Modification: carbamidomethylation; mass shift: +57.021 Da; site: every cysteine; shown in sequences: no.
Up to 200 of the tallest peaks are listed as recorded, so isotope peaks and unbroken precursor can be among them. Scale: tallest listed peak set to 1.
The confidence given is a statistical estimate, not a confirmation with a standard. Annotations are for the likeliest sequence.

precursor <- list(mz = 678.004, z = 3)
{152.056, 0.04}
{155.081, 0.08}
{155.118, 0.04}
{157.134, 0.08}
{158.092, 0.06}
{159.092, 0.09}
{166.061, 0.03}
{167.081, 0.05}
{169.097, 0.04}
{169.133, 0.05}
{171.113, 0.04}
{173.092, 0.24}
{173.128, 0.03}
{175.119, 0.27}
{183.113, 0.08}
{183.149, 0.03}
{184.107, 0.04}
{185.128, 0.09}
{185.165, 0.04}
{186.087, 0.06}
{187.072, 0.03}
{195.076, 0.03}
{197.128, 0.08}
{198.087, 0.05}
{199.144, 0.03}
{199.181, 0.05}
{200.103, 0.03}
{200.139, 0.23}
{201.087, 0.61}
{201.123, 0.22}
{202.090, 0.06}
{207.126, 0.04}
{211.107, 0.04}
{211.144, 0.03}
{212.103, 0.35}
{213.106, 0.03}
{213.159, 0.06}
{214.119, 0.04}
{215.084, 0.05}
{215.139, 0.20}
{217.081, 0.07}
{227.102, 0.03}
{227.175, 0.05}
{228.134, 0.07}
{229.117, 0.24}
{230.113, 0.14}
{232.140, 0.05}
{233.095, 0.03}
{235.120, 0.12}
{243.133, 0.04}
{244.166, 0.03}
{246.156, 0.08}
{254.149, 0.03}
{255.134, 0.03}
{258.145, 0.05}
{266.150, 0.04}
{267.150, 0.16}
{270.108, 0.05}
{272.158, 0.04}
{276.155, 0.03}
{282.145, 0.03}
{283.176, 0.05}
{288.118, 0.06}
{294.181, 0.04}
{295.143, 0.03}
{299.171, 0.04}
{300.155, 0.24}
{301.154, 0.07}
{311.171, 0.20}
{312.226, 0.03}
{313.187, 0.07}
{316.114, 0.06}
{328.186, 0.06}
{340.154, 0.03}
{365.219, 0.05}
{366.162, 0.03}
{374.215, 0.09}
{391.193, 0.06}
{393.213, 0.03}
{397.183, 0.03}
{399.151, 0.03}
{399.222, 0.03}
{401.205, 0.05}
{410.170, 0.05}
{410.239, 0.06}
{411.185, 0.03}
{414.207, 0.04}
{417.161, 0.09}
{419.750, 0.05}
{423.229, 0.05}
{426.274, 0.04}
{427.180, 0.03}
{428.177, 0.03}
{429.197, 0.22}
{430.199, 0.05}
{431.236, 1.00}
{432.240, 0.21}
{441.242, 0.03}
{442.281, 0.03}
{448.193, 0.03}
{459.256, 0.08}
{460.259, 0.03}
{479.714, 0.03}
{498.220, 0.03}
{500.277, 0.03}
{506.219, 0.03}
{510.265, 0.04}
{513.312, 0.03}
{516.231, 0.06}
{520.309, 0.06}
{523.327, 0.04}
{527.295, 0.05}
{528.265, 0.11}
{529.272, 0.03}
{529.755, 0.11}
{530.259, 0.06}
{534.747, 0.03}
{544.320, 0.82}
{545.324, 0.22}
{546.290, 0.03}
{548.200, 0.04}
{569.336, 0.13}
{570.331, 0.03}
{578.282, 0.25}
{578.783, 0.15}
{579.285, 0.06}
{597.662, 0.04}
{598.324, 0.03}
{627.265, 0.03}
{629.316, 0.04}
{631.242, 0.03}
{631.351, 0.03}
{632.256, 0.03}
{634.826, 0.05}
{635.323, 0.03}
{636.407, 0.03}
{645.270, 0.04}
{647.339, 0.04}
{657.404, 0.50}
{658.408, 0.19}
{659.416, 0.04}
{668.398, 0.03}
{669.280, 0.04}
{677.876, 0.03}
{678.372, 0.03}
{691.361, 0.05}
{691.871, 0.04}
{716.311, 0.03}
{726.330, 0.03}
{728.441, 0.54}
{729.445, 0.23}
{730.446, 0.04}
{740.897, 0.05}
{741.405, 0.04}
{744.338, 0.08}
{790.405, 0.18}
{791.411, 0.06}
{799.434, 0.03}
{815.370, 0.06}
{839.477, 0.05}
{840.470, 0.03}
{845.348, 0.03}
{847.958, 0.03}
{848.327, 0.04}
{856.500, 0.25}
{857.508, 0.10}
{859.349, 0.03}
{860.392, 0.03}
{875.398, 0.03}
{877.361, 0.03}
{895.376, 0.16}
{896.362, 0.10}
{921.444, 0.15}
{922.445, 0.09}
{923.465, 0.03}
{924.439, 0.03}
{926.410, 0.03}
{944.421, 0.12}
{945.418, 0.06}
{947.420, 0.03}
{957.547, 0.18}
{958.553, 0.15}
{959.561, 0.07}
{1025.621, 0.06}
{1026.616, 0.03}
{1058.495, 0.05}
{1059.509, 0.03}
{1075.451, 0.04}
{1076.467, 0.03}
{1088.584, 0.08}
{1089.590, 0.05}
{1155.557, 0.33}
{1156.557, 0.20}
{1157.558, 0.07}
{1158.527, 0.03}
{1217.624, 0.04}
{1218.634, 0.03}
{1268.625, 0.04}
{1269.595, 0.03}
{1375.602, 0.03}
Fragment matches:
mz,ion
157.134,int AI-28
158.092,y1-17
171.113,int LG
173.092,a2
173.128,int VT-28
175.119,y1
183.113,int VT-18
185.128,int AI
186.087,int GQ
187.072,int DA
199.181,int IL-28
200.103,int QA
201.087,b2
201.123,int VT
202.090,b2 isotope
211.107,int EV-18
212.103,int TQ-18
213.106,int TQ-18 isotope
215.084,int MT-18
217.081,int TD
227.175,int IL
229.117,int EV
230.113,int TQ
233.095,int MT
246.156,y2
270.108,int TDA-18
272.158,a3
282.145,b3-18
288.118,int TDA
299.171,int LGQ
300.155,b3
313.187,int QAI
316.114,int DAE
328.186,int VEV
374.215,y3
401.205,a4
411.185,b4-18
414.207,y4-17
417.161,int TDAE
426.274,int QAIL
429.197,b4
430.199,b4 isotope
431.236,y4
432.240,y4 isotope
527.295,y5-17
528.265,b5
529.272,b5 isotope
544.320,y5
545.324,y5 isotope
629.316,b6
657.404,y6
658.408,y6 isotope
659.416,y6 2nd isotope
726.330,b7-18
728.441,y7
729.445,y7 isotope
730.446,y7 2nd isotope
744.338,b7
815.370,b8
839.477,y8-17
856.500,y8
857.508,y8 isotope
926.410,b9-18
944.421,b9
945.418,b9 isotope
957.547,y9
958.553,y9 isotope
959.561,y9 2nd isotope
1075.451,b10
1088.584,y10
1089.590,y10 isotope
1217.624,y11
1218.634,y11 isotope
1375.602,b13
First choice: AEVEVTDAEMTQAILGQAR
How sure: 99%
Modified residues: none
Formula: C84H142N24O32S
Calculated mass: 2030.9943 Da
Explained intensity: 58%
Cleavages seen: 17 of 18
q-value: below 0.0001
Protein's organism: Ruegeria pomeroyi
Precursor neutral mass: 2030.990 Da

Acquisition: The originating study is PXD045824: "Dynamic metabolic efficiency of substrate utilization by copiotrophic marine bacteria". The study's record names Alteromonas macleodii and Ruegeria pomeroyi DSS-3. The digestion used trypsin. Tandem mass spectra were obtained on Orbitrap Fusion.